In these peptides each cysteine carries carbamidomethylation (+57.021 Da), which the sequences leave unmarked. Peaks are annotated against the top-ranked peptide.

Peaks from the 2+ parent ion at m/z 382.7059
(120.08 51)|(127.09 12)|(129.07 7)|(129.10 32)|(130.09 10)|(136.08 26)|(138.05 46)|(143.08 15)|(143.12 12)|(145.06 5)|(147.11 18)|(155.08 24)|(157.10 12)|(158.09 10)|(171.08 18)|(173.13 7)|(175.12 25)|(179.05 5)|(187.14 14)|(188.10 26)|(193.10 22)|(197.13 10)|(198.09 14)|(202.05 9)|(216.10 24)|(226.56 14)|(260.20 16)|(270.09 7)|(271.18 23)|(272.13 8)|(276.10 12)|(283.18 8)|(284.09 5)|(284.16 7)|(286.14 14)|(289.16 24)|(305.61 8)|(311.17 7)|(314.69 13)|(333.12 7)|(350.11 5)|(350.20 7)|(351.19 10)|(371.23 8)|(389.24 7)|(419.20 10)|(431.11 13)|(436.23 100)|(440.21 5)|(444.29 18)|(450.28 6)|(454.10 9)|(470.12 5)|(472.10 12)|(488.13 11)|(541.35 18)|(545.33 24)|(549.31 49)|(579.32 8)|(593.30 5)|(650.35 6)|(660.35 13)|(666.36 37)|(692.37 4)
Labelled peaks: 175.12 is y1 +R, 289.16 is y3 +GG, 436.23 is y4 +F, 549.31 is y5 +I, 650.35 is y6 +T, 216.10 is b2 +NT, 158.09 is y1-NH3, 272.13 is y3-NH3, 419.20 is y4-NH3, 198.09 is b2-H2O, 311.17 is b3-H2O, 188.10 is a2, 120.08 is immonium F
Peptide call: NTIFGGR (0.99)
Mods: none
Theoretical neutral mass: 763.3977 Da
Error: -0.6 ppm
Explained intensity: 35%
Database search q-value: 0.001
Species: Fervidobacterium changbaicum
Neutral mass: 763.397 Da
Order not shown by the fragments: none

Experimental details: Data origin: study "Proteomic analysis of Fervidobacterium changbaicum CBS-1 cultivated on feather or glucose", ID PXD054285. Taxon: Fervidobacterium changbaicum. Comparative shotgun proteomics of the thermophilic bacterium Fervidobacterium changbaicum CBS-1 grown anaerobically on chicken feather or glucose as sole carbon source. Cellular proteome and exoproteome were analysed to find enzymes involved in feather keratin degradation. Sample details: strain: CBS-1; genome: CP026721. Proteins were proteolysed with trypsin. The instrument in this experiment was Orbitrap Exploris 480.